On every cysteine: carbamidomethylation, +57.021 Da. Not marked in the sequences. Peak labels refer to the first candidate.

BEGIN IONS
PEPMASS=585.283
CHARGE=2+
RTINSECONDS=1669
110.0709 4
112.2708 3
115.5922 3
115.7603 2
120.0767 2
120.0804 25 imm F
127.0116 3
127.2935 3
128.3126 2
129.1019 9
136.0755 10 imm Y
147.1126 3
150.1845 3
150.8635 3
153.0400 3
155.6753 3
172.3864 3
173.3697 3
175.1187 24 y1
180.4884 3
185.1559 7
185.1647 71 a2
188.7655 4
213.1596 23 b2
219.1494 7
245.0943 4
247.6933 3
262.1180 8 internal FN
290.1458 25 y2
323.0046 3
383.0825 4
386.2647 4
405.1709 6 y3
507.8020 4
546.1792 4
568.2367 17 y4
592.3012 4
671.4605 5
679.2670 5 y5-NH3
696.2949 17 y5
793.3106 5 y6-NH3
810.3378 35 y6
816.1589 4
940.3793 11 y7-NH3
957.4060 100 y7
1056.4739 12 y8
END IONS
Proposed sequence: IVFNQYDDR (high, 99%)
Modified residues: none; Elemental formula: C52H76N14O17; Calculated monoisotopic mass: 1168.5513 Da; Intensity explained: 78%; Source protein: YD repeat protein (Fjoh_2667, A5FDH9); Residues: 1020-1028

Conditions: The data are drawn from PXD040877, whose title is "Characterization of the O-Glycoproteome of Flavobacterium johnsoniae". Organism of origin: Flavobacterium johnsoniae UW101. Recorded for this sample: strain: UW101; extract: SDS-PAGE gel bands, trypsin digest. The peptides come from proteins digested with trypsin. The instrument in this experiment was Orbitrap Fusion Lumos.